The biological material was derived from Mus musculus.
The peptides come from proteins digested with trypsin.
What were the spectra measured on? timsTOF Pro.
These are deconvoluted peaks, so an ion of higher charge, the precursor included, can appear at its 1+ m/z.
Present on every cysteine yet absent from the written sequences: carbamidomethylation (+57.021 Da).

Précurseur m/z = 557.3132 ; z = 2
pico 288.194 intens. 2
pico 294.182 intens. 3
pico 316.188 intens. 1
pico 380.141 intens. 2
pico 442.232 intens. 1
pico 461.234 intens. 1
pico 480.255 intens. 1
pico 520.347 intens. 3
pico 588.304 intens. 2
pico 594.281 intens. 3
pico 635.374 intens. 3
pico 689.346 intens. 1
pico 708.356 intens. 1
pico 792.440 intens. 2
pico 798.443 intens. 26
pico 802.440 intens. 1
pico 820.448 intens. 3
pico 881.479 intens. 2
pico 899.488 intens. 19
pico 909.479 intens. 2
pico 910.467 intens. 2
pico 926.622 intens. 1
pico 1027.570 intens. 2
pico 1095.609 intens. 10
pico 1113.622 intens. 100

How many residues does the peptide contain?
Residue count: 8.

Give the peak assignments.
y2 +FK 294.182, y4 +LL 520.347, y5 +D 635.374, y6 +Y 798.443, y7 +T 899.488, b2 +K(+86.04)T 316.188, b4 +YD 594.281, b6 +LL 820.448, y7-H2O 881.479, b3-H2O 461.234, b5-H2O 689.346, b6-H2O 802.440, a2 288.194, precursor 1113.622

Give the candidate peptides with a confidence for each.
  K(+86.04)TYDLLFK | 90%